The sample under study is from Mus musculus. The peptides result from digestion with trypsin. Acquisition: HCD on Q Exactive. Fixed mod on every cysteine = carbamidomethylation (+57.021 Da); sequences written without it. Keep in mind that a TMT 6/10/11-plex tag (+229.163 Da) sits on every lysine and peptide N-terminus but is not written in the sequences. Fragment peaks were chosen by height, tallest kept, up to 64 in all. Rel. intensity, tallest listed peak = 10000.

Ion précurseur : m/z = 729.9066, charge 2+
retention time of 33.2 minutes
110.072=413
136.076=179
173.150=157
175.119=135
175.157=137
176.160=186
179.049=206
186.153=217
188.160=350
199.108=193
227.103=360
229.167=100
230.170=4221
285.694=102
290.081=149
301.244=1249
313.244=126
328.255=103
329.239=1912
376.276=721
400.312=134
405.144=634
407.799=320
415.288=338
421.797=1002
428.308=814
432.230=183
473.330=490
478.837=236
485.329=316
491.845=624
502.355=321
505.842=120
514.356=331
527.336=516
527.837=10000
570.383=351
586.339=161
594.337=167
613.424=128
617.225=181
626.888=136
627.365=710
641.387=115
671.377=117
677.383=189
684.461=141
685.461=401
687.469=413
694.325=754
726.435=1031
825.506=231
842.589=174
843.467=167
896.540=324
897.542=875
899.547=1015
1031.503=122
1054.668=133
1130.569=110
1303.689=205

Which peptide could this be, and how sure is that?
VVGKPDPEC
Posterior probability: 98%

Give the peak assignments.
{"527.837": "b6 2+", "230.170": "tag ion", "329.239": "b1", "301.244": "a1", "421.797": "b4 2+", "428.308": "b2", "627.365": "internal-GKPD", "405.144": "y3", "227.103": "internal-PE", "415.288": "internal-GK", "514.356": "internal-VGK", "485.329": "b3", "179.049": "y1", "199.108": "internal-PE-CO", "617.225": "y5", "842.589": "b4", "290.081": "y2-H2O", "400.312": "a2", "1054.668": "b6", "1031.503": "y7", "1130.569": "y8"}

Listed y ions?
y1, y3, y5, y7 and y8.

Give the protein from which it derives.
Titin (Ttn, A2ASS6), residues 2107 to 2115.

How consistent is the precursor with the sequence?
The calculated m/z is 729.9050, so the error is +2.2 ppm.